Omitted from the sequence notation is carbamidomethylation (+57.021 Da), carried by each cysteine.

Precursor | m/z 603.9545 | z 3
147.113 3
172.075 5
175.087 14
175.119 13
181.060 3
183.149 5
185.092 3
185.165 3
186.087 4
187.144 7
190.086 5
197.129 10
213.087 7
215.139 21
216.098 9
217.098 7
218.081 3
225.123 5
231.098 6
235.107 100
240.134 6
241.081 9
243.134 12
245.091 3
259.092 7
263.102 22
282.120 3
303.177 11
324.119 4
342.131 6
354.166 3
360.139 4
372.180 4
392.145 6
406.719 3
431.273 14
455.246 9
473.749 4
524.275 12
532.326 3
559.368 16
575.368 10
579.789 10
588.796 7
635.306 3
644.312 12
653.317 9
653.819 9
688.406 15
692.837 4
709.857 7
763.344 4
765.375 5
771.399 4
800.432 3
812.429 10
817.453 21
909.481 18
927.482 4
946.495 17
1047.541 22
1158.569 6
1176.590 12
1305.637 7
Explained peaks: {"175.119": "y1", "303.177": "y2", "431.273": "y3", "559.368": "y4", "688.406": "y5", "817.453": "y6", "946.495": "y7", "473.749": "y7^2+", "1047.541": "y8", "524.275": "y8^2+", "1176.590": "y9", "588.796": "y9^2+", "1305.637": "y10", "653.317": "y10^2+", "709.857": "y11^2+", "263.102": "b2", "392.145": "b3", "800.432": "y6-17", "1158.569": "y9-18", "579.789": "y9-18^2+", "644.312": "y10-18^2+", "765.375": "y12-18^2+", "245.091": "b2-18", "235.107": "a2", "213.087": "int. ET-18", "215.139": "int. EL-28", "225.123": "int. EL-18", "231.098": "int. ET", "241.081": "int. EE-18", "243.134": "int. EL", "259.092": "int. EE", "342.131": "int. EET-18", "360.139": "int. EET", "653.819": "y10^2+ isotope"}
Assignment: DFELEETEEEKKQR 99%
PTMs: none
Precursor mass error: -0.6 ppm
Matched intensity: 72%
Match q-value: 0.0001
Species: Madurella mycetomatis

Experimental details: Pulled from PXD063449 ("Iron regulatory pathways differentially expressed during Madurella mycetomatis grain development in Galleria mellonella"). In terms of species, the sample is from Madurella mycetomatis. The sample: strain: MM55; material: mycelia; treatment: iron limitation; time: 7 days; medium: iron-deplete yeast nitrogen base with glucose and glutamine, pH 6.5; extract: SDS lysate, FASP tryptic digest. Digestion: trypsin. Precursors were fragmented using HCD; instrument: Q Exactive.